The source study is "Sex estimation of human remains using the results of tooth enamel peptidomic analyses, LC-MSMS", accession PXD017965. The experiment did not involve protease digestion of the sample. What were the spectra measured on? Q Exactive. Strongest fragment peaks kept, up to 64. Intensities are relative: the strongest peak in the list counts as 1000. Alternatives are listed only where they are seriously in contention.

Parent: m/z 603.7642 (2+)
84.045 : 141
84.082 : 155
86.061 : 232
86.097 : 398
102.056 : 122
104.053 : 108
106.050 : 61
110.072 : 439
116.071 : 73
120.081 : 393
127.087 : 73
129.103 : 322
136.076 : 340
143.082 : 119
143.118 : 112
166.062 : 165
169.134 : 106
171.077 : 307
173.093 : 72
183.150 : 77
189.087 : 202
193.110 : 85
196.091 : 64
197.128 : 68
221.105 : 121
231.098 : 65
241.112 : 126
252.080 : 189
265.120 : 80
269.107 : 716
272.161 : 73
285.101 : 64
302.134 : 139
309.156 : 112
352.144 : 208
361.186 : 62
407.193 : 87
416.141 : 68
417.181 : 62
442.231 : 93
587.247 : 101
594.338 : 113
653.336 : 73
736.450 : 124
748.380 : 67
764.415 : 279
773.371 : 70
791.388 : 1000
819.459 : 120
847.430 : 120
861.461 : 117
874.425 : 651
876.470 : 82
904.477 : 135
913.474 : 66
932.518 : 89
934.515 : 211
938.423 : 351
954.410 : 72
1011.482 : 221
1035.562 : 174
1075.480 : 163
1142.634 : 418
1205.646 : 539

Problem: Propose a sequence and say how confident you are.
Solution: MHM(ox)PRMPGFS
Est. probability: 0.99

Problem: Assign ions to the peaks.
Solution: 106.050 [y1]; 407.193 [y4]; 791.388 [y7]; 938.423 [y8]; 1075.480 [y9]; 269.107 [b2]; 416.141 [b3]; 954.410 [b8]; 773.371 [y7-H2O]; 874.425 [y8-CH4SO]; 1011.482 [y9-CH4SO]; 352.144 [b3-CH4SO]; 241.112 [a2]; 104.053 [imm. M]; 110.072 [imm. H]; 120.081 [imm. F]

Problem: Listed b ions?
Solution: b2, b3 and b8.

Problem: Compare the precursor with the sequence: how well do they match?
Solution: Using the theoretical m/z of 603.7645, one obtains an error of -0.5 ppm.

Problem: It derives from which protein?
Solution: Enamelin (ENAM, Q9NRM1), residues 42 to 51.